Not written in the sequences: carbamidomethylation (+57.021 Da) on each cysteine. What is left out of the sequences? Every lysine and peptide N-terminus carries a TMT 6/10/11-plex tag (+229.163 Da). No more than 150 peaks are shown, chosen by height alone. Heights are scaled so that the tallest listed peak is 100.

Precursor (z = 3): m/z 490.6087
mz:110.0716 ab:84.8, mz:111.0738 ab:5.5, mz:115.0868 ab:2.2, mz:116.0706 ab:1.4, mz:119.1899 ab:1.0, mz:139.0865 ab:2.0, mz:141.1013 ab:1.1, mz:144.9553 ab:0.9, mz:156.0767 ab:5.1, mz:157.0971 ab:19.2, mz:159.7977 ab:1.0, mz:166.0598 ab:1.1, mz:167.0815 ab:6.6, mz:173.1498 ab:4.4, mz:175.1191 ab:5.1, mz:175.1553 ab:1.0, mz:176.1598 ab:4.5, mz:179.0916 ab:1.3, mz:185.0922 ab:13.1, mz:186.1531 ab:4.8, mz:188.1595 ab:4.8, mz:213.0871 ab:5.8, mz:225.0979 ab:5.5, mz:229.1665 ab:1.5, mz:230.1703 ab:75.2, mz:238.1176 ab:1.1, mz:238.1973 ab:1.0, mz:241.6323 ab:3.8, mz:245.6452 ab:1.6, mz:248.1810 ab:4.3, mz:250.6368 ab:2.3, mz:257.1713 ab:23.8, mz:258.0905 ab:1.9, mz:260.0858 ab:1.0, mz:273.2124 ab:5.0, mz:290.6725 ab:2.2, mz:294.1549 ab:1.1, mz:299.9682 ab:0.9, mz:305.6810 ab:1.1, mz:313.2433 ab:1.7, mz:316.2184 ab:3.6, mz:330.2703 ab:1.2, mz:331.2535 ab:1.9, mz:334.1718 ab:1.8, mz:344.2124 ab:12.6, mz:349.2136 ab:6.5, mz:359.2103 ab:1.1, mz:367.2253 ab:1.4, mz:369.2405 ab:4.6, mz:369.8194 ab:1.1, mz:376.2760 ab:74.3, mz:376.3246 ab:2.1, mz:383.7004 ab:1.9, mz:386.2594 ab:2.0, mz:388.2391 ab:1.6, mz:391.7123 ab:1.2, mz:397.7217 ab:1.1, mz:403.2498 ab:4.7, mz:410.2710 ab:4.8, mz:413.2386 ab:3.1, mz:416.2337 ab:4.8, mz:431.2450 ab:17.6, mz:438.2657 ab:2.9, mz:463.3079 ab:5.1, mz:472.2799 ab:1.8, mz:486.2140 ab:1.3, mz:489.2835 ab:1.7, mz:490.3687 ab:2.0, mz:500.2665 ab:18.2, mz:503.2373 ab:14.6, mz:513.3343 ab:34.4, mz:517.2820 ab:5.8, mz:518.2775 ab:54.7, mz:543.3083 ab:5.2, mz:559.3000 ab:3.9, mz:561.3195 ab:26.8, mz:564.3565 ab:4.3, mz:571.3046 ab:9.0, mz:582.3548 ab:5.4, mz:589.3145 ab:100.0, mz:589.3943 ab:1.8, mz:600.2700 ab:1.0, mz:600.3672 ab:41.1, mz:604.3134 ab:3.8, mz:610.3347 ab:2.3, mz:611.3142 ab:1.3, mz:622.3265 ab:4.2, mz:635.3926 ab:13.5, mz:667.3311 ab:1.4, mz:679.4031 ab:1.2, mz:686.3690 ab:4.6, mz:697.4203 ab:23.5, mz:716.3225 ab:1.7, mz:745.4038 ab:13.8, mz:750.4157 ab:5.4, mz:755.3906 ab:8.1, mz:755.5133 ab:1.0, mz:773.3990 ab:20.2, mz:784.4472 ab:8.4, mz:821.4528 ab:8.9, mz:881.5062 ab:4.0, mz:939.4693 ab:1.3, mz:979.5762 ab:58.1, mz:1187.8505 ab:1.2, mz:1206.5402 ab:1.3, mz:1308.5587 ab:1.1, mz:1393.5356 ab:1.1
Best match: NSSAPSPSHK (99%)
Mods: only the fixed ones
Formula: C57[13C]8H106N16[15N]2O20
Theoretical neutral mass: 1468.8040 Da
Precursor mass error: +0.2 ppm
Explained intensity: 73%
Backbone bonds with an ion: 9 of 9
Protein: Serine/threonine-protein kinase MARK2 (MARK2, Q7KZI7)
Organism: Homo sapiens
Observed mass: 1468.804 Da
Fragment annotation: 589.31 (b4), 110.07 (imm H), 230.17 (tag ion), 376.28 (y1), 518.28 (b3), 600.37 (y3), 513.33 (y2), 561.32 (a4), 257.17 (y2++), 697.42 (y4), 773.40 (b6), 157.10 (int. PS-CO), 500.27 (b3-H2O), 431.25 (b2), 745.40 (a6), 185.09 (int. PS), 344.21 (b1), 571.30 (b4-H2O), 784.45 (y5), 755.39 (b6-H2O), 167.08 (int. PS-H2O), 349.21 (y4++), 111.07 (imm H iso1), 225.10 (int. SH), 582.35 (y3-H2O), 403.25 (a2), 686.37 (b5), 881.51 (y6), 316.22 (a1), 413.24 (b2-H2O), 939.47 (b8-H2O), 679.40 (y4-H2O)

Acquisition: The sample was obtained from Homo sapiens. Conditions of this sample: material: lysate mix of HEK293, K-562, HepG2 cells and placenta; method: kinobeads pull-down, TMT labelled. Proteins were digested with trypsin.